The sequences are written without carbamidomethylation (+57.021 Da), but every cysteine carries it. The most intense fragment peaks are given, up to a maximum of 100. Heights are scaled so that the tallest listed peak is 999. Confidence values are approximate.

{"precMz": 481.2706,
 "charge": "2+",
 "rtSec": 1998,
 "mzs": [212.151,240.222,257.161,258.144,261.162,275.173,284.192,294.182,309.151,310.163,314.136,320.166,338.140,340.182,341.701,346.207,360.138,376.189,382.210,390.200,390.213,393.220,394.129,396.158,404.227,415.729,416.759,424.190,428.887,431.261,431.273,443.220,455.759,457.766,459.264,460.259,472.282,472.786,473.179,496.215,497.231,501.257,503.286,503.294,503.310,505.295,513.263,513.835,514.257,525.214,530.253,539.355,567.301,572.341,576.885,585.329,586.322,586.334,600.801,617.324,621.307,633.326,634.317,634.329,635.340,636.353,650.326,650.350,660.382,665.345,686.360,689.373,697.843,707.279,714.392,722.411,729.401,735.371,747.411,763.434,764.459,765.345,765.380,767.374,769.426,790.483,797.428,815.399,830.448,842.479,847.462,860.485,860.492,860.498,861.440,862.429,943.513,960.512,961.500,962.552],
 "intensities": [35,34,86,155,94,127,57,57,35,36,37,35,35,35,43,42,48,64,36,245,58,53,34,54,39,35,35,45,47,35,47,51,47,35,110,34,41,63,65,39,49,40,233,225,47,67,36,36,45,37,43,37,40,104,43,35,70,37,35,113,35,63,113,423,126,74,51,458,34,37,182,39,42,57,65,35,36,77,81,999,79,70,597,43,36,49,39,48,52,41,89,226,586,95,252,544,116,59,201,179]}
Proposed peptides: {"TPLFIDQK": 0.99}
Formula: C45H72N10O13; Calculated monoisotopic mass: 960.5280 Da; Mass error: -1.4 ppm; Bond coverage: 6 of 7; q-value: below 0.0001; Species: Chryseobacterium nematophagum; Residues the ladder does not order: Q7-K8
Identified fragments: y2 275.173 | y3 390.200 | y4 503.286 | y5 650.350 | y6 763.434 | y7 860.485 | b4 459.264 | b5 572.341 | y2-H2O 257.161 | y2-NH3 258.144 | y5-NH3 633.326 | y7-H2O 842.479 | b3-H2O 294.182 | b7-H2O 797.428 | a3 284.192 | internal-FID 376.189 | internal-PLFID 586.322

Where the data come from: The biological source of the sample is Chryseobacterium nematophagum. Experimental condition: material: culture supernatant (secreted proteins); time: overnight culture; extract: TCA precipitation. Proteins were subjected to digestion with trypsin. The instrument used was timsTOF HT.